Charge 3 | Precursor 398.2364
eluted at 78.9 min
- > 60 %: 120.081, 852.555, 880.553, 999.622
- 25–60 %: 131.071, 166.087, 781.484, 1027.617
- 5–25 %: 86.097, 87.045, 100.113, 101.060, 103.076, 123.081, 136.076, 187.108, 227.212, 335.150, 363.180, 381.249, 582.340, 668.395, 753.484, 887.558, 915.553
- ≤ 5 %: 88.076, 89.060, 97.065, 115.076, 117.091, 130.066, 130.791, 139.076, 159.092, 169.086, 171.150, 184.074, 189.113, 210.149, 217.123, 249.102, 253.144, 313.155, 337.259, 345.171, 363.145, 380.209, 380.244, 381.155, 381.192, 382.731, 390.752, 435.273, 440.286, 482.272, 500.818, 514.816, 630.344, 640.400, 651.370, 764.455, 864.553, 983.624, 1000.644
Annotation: {"166.087": "y1 +F", "313.155": "y2 +F", "668.395": "b5", "781.484": "b6 +L", "880.553": "b7 +V", "1027.617": "b8 +F", "651.370": "b5-NH3", "764.455": "b6-NH3", "382.731": "b6-NH3²⁺", "640.400": "a5", "753.484": "a6", "852.555": "a7", "999.622": "a8", "440.286": "QVLV internal", "86.097": "immonium L/I", "120.081": "immonium F"}
Possible identities: {"RQRQVLVFF": "99%"}
Formula: C56H89N17O12
Theoretical neutral mass: 1191.6877 Da
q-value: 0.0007
Source protein: Protocadherin beta-16 (PCDHB16, Q9NRJ7)
Protein positions: 10-18
Taxon: Homo sapiens
Measured neutral mass: 1191.687 Da

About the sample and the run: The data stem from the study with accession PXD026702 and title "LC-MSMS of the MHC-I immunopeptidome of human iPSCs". Species: Homo sapiens. Digestion protocol: none (no protease). Tandem mass spectra were obtained on Q Exactive HF.